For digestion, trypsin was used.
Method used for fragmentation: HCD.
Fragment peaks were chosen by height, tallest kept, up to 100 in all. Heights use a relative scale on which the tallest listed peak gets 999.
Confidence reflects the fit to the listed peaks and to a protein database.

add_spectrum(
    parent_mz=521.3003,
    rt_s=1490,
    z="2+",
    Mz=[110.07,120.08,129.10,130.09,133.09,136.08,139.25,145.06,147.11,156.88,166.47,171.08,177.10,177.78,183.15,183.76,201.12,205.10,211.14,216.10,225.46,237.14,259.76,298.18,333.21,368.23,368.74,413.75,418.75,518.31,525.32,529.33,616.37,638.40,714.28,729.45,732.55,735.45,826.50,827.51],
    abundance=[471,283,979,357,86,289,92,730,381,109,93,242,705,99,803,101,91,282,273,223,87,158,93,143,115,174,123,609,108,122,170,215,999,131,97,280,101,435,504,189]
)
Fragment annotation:
m/z 147.11: y_1 +K
m/z 333.21: y_3 +SV
m/z 529.33: y_5 +PV
m/z 616.37: y_6 +S
m/z 729.45: y_7 +I
m/z 826.50: y_8 +P
m/z 413.75: y_8^2
m/z 145.06: b_2 +SG
m/z 216.10: b_3 +A
m/z 129.10: y_1-18
m/z 130.09: y_1-17
m/z 298.18: PIS internal
Candidates:
* SGAPISPVSVK [firm, 99%]
Elemental formula: C46H80N12O15
Precursor error: -0.5 ppm
Matched intensity: 48%
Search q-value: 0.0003
Order taken from the database: S1-G2, P7-V8, S9-V10